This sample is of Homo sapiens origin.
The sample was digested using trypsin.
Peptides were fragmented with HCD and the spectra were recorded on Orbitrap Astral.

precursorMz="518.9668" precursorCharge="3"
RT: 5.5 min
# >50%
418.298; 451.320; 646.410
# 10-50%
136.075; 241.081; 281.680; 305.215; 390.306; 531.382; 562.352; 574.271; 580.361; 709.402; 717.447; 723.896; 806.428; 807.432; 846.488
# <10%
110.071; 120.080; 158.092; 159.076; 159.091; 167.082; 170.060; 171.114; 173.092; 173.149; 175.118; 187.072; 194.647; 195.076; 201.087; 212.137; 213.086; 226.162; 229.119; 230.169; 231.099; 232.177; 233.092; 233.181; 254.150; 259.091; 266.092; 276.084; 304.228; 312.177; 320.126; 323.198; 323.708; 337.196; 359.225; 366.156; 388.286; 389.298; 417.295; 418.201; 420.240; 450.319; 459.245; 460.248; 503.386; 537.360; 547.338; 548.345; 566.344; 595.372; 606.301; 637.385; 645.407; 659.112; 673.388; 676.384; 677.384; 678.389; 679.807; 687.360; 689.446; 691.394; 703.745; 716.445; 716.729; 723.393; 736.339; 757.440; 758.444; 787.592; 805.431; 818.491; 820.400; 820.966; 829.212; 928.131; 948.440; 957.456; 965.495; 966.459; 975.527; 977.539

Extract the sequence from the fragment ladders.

The precursor m/z of 518.9668 at charge 3+ translates to a neutral mass of 1553.879 Da.

y fragments, read from the C-terminus, starting with one water and one proton (19.018):
y1 451.320: +432.302 = K(+304.21)
y2 580.361: +129.041 = E
y3 709.402: +129.041 = E
Subtracting the last y ion from MH+: 845.48 = an unresolved gap

From the N-terminus, the b series, with one proton (1.007) as its origin:
b1 418.298: +417.291 = L/I with the terminal +304.21
b2 531.382: +113.084 = L/I
b3 646.410: +115.028 = D
b4 717.447: +71.037 = A
b5 846.488: +129.041 = E
b6 975.527: +129.039 = E
Gap from the last b ion to MH+ - H2O: 561.35 = a gap that may be E + K(+304.21) (this step gives no order)

The sequence assigned to this spectrum is (tmtpro)-LIDAEEEK(tmtpro), and its computed mass is 1553.880 Da. The steps do not tell L from I, so the letters chosen there are not shown by the ladders.

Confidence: 0.99
Peak assignments: 451.320 (y1); 226.162 (y1^2+); 580.361 (y2); 709.402 (y3); 418.298 (b1); 531.382 (b2); 646.410 (b3); 717.447 (b4); 846.488 (b5); 975.527 (b6); 562.352 (y2-18); 281.680 (y2-18^2+); 691.394 (y3-18); 390.306 (a1); 503.386 (a2); 689.446 (a4); 818.491 (a5); 159.076 (int(DA-28)); 173.092 (int(AE-28)); 187.072 (int(DA)); 201.087 (int(AE)); 229.119 (int(ID)); 231.099 (int(EE-28)); 241.081 (int(EE-18)); 259.091 (int(EE)); 305.215 (cleaved tag)